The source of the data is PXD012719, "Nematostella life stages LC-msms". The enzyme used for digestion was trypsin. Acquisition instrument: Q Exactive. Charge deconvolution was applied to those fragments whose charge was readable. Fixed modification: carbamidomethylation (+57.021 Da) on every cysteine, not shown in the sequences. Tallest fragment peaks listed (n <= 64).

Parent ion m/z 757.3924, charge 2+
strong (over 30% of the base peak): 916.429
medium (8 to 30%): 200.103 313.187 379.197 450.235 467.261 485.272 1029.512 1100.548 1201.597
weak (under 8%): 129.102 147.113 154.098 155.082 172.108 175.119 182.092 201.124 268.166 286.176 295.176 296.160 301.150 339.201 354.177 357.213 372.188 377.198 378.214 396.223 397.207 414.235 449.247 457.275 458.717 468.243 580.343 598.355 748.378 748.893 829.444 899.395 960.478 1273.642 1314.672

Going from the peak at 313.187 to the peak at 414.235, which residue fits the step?
They sit 101.048 apart, and that matches threonine (T) (residue mass 101.048).

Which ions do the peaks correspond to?
y8 at 916.43, y11 at 1201.60, y9 at 1029.51, b2 at 200.10, b3 at 313.19, b5 at 485.27, b5-H2O at 467.26, y10 at 1100.55, y12 at 1314.67, b2-H2O at 182.09, int(AIT-H2O) at 268.17, a2 at 172.11, b5-NH3 at 468.24, b6-H2O at 580.34, y8 2+ at 458.72, b3-H2O at 295.18, b3-NH3 at 296.16, y1 at 175.12, y8-NH3 at 899.40, b4-NH3 at 397.21, b6 at 598.36, a5 at 457.28, b4 at 414.24, int(AITA) at 357.21, int(AIT) at 286.18, y3 at 377.20, b4-H2O at 396.22

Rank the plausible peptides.
QAITAIPANQEAMR (0.99)